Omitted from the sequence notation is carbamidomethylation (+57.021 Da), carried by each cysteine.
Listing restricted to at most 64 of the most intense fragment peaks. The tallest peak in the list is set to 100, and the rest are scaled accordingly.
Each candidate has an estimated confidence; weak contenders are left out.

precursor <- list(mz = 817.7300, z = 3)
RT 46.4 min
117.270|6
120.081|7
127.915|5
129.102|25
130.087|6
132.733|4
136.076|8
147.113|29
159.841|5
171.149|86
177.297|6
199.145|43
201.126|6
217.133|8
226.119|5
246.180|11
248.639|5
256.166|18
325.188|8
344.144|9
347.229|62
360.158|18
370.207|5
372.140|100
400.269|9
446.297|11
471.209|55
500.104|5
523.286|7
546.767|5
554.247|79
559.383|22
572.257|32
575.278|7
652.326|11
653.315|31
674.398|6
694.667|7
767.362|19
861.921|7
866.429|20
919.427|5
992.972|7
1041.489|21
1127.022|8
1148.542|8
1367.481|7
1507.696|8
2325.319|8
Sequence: VVGNPFDSKTEQGPQ[Deamidated]VDETQFK (leaning, 75%) / VVGNPFDSKTEQ[Deamidated]GPQVDETQFK (doubtful, 20%)
From protein: Aldehyde dehydrogenase, mitochondrial (ALDH2, P05091) | Position in protein: 347-368 | Taxon: Homo sapiens | Observed mass: 2450.168 Da
What each peak is (first sequence): 147.113 y1, 523.286 y4, 652.326 y5, 767.362 y6, 866.429 y7, 546.767 y9^2, 575.278 y10^2, 1507.696 y13, 861.921 y15^2, 919.427 y16^2, 992.972 y17^2, 1041.489 y18^2, 1127.022 y20^2, 199.145 b2, 256.166 b3, 370.207 b4, 129.102 y1-H2O, 130.087 y1-NH3, 171.149 a2, 344.144 internal Q[Deamidated]VD, 360.158 internal PFD, 120.081 Imm-F

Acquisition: Origin (species): Homo sapiens. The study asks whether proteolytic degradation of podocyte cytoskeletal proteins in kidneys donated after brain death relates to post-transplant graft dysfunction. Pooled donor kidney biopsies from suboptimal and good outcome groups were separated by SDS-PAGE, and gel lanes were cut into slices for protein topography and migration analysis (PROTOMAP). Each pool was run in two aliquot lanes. The sample: run type: fraction series; material: kidney cortex biopsy, pooled; fraction: gel slice 13. Digestion: trypsin. Instrument | Q Exactive HF.